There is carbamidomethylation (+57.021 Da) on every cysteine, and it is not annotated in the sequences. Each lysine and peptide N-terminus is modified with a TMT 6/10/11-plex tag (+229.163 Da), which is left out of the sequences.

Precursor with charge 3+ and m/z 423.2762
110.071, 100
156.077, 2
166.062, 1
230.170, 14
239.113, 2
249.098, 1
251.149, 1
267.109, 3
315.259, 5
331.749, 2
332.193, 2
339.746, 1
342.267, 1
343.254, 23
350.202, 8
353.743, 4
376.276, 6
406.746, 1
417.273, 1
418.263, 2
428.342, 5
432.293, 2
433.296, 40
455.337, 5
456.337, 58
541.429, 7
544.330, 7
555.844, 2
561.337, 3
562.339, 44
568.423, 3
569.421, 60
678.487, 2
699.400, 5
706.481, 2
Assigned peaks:
376.276,y1
433.296,y2
562.339,y3
699.400,y4
350.202,y4++
406.746,y5++
343.254,b1
456.337,b2
569.421,b3
706.481,b4
353.743,b4++
418.263,b5++
544.330,y3-H2O
315.259,a1
428.342,a2
541.429,a3
678.487,a4
417.273,prec-H2O+++
239.113,int. HE-CO
249.098,int. HE-H2O
251.149,int. LH
267.109,int. HE
110.071,immonium H
230.170,whole tag
Potential peptides:
#1 LLLHEGK (99%)
Modifications: only the fixed ones; Theoretical neutral mass: 1266.8066 Da; Precursor mass error: +0.2 ppm; Neutral mass: 1266.807 Da; Residues whose order the peaks leave open: none

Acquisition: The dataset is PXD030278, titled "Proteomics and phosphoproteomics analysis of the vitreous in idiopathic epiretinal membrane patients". Sample from Homo sapiens. Vitreous lysed with protease and phosphatase inhibitors, acetone-precipitated, trypsin-digested, TMT-labelled, high-pH RP fractionated into 9 fractions, IMAC phosphopeptide enrichment; nanoLC-MS/MS on Orbitrap Exploris 480 with FAIMS, DDA HCD. Sample conditions: material: vitreous humor. enzyme=trypsin. These are HCD spectra acquired on Orbitrap Exploris 480.